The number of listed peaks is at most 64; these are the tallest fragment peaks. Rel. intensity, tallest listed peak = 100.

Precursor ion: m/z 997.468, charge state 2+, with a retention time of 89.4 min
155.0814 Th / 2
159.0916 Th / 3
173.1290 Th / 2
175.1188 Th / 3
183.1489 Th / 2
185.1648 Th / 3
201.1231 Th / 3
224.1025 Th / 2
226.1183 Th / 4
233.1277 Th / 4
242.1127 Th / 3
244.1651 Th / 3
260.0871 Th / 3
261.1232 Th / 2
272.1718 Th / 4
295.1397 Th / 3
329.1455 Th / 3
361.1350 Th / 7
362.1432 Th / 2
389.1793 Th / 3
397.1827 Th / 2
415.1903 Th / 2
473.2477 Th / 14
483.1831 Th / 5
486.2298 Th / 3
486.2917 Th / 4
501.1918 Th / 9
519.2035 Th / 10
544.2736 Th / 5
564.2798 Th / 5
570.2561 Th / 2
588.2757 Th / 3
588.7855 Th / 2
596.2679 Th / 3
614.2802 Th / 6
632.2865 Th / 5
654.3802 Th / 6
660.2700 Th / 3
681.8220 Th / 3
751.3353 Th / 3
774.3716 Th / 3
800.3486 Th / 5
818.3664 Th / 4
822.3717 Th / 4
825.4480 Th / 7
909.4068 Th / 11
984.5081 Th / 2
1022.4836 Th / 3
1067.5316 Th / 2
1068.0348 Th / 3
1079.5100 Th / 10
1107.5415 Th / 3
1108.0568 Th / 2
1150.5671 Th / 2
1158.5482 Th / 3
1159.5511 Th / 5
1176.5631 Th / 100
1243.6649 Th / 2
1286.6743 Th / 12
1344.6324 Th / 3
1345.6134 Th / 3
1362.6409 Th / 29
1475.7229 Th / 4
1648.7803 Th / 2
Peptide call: SATSGDIWPGLSAYDNSPR
ID confidence: 99%
Mods: none
Elemental formula: C86H128N24O31
Share of listed intensity explained: 71%
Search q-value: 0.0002
Order not shown by the fragments: S1-D6, N16-S17
Annotated peaks: 1176.5631 -> y11, 1362.6409 -> y12, 473.2477 -> y4, 909.4068 -> y8, 519.2035 -> b6, 1079.5100 -> y10, 501.1918 -> b6-H2O, 361.1350 -> int. TSGD, 614.2802 -> b7-H2O, 632.2865 -> b7, 800.3486 -> b8-H2O, 818.3664 -> b8, 822.3717 -> y7, 272.1718 -> y2, 1475.7229 -> y13, 1345.6134 -> y12-NH3, 1022.4836 -> y9, 260.0871 -> int. SGD, 175.1188 -> y1, 1344.6324 -> y12-H2O, 751.3353 -> y6, 242.1127 -> b3-H2O, 1158.5482 -> y11-H2O, 201.1231 -> int. LS, 159.0916 -> immonium W, 329.1455 -> b4-H2O, 588.2757 -> y5, 681.8220 -> y12²⁺, 588.7855 -> y11²⁺, 155.0814 -> int. PG, 570.2561 -> y5-H2O, 173.1290 -> int. LS-CO

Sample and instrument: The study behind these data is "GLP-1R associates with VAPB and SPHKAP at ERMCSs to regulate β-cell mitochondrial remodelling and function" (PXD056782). The sample under study is from Rattus norvegicus. The proteins had been digested by trypsin. Fragmentation was carried out by HCD, with Q Exactive as the instrument.